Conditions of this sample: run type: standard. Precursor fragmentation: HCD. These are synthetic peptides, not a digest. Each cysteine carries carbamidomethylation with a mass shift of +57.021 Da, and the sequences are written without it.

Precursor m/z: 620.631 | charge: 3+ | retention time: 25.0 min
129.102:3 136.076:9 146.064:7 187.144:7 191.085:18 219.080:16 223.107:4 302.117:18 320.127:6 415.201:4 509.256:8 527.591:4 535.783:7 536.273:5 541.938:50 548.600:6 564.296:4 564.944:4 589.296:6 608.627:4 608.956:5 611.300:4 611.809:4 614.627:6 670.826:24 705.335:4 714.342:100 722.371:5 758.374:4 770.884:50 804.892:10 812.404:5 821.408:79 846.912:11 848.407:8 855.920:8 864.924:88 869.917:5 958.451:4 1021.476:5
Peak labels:
509.256,y5
722.371,y7 +NV
1021.476,y10 +PSD
589.296,y11(2+) +R
670.826,y12(2+) +Y
714.342,y13(2+) +S
770.884,y14(2+) +L
821.408,y15(2+) +T
864.924,y16(2+) +S
219.080,b2 +MS
320.127,b3 +T
129.102,y1-H2O
705.335,y7-NH3
812.404,y15-H2O(2+)
855.920,y16-H2O(2+)
302.117,b3-H2O
415.201,b4-H2O
191.085,a2
614.627,parent-H2O(3+)
136.076,Imm-Y
Best candidate: MSTLSYRPSDNVSSSTK (99%)
Modifications: none; Molecular formula: C76H126N22O30S; Calculated mass: 1858.8731 Da; Matched intensity: 75%; Bond coverage: 9 of 16; Measured neutral mass: 1858.871 Da; Residues whose order the peaks leave open: P8-D10, N11-V12, S13-K17